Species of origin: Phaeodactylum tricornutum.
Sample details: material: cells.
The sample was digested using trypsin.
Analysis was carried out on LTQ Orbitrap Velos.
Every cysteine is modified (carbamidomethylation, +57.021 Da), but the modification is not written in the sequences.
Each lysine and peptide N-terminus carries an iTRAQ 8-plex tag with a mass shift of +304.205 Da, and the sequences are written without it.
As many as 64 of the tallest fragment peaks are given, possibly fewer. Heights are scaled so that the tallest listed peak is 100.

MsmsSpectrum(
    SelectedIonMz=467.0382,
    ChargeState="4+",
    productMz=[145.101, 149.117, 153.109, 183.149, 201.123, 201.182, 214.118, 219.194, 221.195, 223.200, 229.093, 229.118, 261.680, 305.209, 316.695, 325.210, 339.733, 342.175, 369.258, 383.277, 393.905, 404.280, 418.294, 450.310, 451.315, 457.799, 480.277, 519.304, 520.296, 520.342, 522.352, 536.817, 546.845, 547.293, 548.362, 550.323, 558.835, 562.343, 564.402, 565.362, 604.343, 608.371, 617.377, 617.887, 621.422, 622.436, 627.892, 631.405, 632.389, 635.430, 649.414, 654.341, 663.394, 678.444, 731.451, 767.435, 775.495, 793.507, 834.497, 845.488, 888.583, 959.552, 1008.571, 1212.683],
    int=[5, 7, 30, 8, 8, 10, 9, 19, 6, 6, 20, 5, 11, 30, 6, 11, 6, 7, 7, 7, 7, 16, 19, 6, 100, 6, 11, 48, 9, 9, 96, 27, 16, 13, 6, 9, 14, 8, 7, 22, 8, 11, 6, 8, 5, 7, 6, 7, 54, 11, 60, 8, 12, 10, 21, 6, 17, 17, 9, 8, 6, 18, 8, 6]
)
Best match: VDLVNNLGTIAK
Probability: 99%
Calculated mass: 1864.1243 Da
Precursor error: -0.3 ppm
Matched intensity: 54%
Source protein: Heat shock protein 90 (Q5DK78)
Location: 66-77
Species: Phaeodactylum tricornutum
Measured neutral mass: 1864.124 Da
Order not shown by the fragments: G8-T9
Matched peaks: y1 (451.315), y2 (522.352), b3 (632.389), b2 (519.304), tag ion (305.209), b4 (731.451), internal NN (229.093), b6 (959.552), y5 (793.507), y5-H2O (775.495), b1 (404.280), y8-H2O^2 (558.835), y2^2 (261.680), y3 (635.430), y9-H2O^2 (608.371), internal VN (214.118), internal DL-CO (201.123), b5 (845.488), internal NNL (342.175), y6-H2O (888.583), b9-H2O (1212.683), y9^2 (617.377), internal DL (229.118)